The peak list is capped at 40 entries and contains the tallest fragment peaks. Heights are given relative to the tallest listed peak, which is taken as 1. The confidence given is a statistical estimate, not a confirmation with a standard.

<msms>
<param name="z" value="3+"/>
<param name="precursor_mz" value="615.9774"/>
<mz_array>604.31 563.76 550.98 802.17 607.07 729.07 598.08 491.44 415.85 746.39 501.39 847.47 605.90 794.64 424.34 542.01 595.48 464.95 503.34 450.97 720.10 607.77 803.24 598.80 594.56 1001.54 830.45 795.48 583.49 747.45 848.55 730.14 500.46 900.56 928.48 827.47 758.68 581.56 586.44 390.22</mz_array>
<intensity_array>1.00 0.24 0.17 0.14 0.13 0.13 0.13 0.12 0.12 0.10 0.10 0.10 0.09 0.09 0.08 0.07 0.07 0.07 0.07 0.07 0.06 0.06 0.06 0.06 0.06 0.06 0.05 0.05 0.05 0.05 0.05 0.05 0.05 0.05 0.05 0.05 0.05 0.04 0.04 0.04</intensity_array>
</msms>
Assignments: 390.22 y3, 503.34 y4, 746.39 y6, 847.47 y7, 424.34 y7^2+, 827.47 b8, 928.48 b9, 464.95 b9^2+, 500.46 b10^2+, 550.98 b11^2+, 729.07 b14^2+, 830.45 y7-NH3, 1001.54 y9-H2O, 501.39 y9-H2O^2+, 491.44 b10-H2O^2+, 605.90 b12-H2O^2+, 747.45 y6 13C, 848.55 y7 13C
Candidate sequences: {"GDKVIQDATATQDINEK": "probable"}
Precursor mass error: -0.7 ppm
Share of listed intensity explained: 35%
Bond coverage: 6 of 16
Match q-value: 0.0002
Measured neutral mass: 1844.910 Da

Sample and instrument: This one is from Magallana gigas. The sample: material: gill mitochondria; extract: phosphoprotein-enriched mitochondrial proteins. Enzyme used for proteolysis: trypsin. Fragment m/z values are accurate only to about 0.5.